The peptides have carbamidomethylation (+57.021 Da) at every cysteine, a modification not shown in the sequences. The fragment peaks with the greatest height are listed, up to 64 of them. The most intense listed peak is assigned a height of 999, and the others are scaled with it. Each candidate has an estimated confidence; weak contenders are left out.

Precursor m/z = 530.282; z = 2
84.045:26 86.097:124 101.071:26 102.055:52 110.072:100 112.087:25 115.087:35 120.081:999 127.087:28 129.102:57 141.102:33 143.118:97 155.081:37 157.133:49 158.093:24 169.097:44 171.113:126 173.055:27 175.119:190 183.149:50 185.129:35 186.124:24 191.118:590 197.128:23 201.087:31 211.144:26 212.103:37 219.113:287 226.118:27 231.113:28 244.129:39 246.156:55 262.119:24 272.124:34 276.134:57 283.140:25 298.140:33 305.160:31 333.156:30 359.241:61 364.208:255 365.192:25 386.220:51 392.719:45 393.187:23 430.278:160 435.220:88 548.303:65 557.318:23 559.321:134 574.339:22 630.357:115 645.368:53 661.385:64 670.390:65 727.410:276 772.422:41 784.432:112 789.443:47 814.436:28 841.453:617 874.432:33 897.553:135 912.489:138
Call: FAGGPAEALAR, probability 99%
Modifications: none | Formula: C47H74N14O14 | Matched intensity: 77% | Cleavages seen: 10 of 10 | Protein: Argininosuccinate lyase (argH, Q0RFB3) | Observed mass: 1058.549 Da | Order taken from the database: none
Fragment annotation:
mz,ion
84.05,imm(E-H2O)
86.10,imm(L/I)
102.06,imm(E)
112.09,imm(R-NH3)
120.08,imm(F)
127.09,int. GP-CO
141.10,int. PA-CO
155.08,int. GP
157.13,int. AL-CO
158.09,y1-NH3+
169.10,int. PA
175.12,y1+
185.13,int. AL
191.12,a2+
201.09,int. AE
212.10,int. GGP
219.11,b2+
226.12,int. GPA
246.16,y2+
272.12,int. AEA
276.13,b3+
283.14,int. AGGP
298.14,int. PAE
305.16,a4+
333.16,b4+
359.24,y3+
364.21,y7++
392.72,y8++
430.28,y4+
559.32,y5+
630.36,y6+
727.41,y7+
784.43,y8+
841.45,y9+
912.49,y10+

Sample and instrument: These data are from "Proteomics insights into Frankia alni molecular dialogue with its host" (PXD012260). The sample under study is from Frankia alni ACN14a. Conditions of this sample: strain: ACN14a. Digested with trypsin. For these measurements the instrument was Q Exactive.